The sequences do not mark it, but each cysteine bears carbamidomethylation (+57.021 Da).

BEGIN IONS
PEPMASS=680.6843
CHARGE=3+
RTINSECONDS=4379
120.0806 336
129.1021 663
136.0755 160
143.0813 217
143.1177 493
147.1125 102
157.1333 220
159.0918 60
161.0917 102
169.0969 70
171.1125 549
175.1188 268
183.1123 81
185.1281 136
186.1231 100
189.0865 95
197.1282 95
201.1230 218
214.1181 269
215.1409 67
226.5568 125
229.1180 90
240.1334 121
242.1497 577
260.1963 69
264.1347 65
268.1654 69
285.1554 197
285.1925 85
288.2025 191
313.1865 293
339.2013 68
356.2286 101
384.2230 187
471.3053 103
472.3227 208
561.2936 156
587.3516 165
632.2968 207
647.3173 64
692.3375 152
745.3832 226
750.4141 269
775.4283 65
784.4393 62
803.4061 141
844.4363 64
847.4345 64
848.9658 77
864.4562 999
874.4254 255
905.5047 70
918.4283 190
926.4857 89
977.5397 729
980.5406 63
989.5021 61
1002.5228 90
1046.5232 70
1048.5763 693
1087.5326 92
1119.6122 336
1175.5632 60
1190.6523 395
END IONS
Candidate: STGQLKEFFKELAEQER, probability 90%
Elemental formula: C90H142N24O30
Calculated monoisotopic mass: 2039.0324 Da
Matched intensity: 13%
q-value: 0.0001
Source protein: Rubrerythrin diiron-binding domain-containing protein (Ferpe_1144, H9UCK2)
Marked peaks: immonium F at 120.0806 | y1 at 175.1188 | y7 at 874.4254 | y6 at 745.3832 | y5 at 632.2968 | a2 at 161.0917 | b2 at 189.0865 | y8 at 1002.5228 | y15²⁺ at 926.4857
Probable second peptide in the scan: AVAAAINYDALIR/2 at m/z 680.88, with b2 at 171.1125 | b3 at 242.1497 | y2 at 288.2025 | b4 at 313.1865 | b5 at 384.2230 | y4 at 472.3227 | y5 at 587.3516 | y6 at 750.4141 | y7 at 864.4562 | y8 at 977.5397 | y9 at 1048.5763 | y10 at 1119.6122 | y11 at 1190.6523

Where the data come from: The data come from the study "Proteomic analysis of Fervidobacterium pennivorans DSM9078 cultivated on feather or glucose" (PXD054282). The sample originates from Fervidobacterium pennivorans DSM 9078. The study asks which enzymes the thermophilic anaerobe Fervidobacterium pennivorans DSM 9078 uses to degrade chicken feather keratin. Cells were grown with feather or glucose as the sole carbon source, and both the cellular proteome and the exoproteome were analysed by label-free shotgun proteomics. Peptides were generated by digestion with trypsin. Acquisition was done on Orbitrap Exploris 480.